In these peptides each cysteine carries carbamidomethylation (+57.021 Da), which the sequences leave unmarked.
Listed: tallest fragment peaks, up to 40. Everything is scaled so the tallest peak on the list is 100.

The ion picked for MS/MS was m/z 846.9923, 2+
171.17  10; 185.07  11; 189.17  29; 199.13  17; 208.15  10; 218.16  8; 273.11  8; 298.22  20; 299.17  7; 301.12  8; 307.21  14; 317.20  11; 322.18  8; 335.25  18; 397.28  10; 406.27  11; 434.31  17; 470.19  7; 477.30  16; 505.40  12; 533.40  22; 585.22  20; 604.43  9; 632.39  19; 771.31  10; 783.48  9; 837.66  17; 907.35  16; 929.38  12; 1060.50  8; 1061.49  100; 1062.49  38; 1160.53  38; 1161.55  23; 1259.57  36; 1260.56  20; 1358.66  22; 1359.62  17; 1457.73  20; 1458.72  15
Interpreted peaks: none
Interpretation: not identified
Measured neutral mass: 1691.970 Da

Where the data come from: The sample comes from Homo sapiens. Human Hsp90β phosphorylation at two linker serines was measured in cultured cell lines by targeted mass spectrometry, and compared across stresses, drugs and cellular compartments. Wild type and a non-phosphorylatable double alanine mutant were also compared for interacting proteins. The measurements were made on Orbitrap Fusion. Expect fragment mass errors of up to 0.5 m/z.